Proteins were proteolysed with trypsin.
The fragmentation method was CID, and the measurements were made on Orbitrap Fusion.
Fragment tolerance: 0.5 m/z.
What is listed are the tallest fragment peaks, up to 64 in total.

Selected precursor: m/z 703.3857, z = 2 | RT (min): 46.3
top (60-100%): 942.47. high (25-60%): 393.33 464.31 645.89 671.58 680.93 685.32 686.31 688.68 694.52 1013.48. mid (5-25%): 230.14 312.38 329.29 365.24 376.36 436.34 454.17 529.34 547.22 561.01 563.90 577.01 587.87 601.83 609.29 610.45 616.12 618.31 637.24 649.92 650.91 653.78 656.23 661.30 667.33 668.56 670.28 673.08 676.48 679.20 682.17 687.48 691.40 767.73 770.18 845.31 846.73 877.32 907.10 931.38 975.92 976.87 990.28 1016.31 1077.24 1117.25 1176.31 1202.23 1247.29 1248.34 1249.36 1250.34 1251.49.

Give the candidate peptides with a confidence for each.
1. (tmt)-YAPGATSISPGR [0.99]

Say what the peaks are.
329.29  y3
365.24  a1
393.33  b1
436.34  a2
464.31  b2
529.34  y5
616.12  y6
618.31  b4
661.30  a5
694.52  prec-H2O 2+
845.31  y9
877.32  b7
942.47  y10
1013.48  y11

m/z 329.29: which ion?
The annotation at m/z 329.29 is y3, which stands for the last 3 residues (PGR), charge 1+.